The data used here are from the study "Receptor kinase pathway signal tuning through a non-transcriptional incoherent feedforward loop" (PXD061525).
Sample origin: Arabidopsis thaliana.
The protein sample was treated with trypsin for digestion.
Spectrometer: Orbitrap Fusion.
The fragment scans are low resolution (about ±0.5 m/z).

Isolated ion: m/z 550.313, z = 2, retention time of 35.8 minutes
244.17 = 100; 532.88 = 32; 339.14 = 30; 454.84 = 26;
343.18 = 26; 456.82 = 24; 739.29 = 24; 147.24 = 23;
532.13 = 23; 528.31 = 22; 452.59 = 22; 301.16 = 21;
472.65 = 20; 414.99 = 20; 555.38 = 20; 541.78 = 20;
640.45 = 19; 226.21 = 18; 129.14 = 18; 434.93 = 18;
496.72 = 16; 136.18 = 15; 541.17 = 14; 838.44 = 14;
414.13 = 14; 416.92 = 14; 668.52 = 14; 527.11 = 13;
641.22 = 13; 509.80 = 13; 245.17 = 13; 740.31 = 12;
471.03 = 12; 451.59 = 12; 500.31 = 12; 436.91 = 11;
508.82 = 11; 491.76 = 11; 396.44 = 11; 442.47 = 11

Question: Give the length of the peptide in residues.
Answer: Length: 10 residues.

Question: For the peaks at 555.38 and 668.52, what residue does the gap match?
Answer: The spacing of 113.14 matches leucine or isoleucine (L/I), whose residue mass is 113.08.

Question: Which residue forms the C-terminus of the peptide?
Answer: The residue is lysine (K).

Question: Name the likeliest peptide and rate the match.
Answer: QGDMILVVPK 0.99

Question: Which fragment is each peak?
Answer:
* 147.24 = y1+
* 244.17 = y2+
* 343.18 = y3+
* 555.38 = y5+
* 668.52 = y6+
* 301.16 = b3+
* 129.14 = y1-H2O+
* 226.21 = y2-H2O+
* 414.13 = b4-H2O+
* 528.31 = b5-NH3+
* 739.29 = b7-H2O+
* 838.44 = b8-H2O+
* 541.17 = parent-H2O++
* 740.31 = b7-H2O+ 13C

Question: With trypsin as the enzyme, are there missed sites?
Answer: None were missed.

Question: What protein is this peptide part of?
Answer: Protein BIIDXI (BDX, Q8LAR0), residues 70 to 79; the same sequence is also encoded elsewhere (other genes: 2).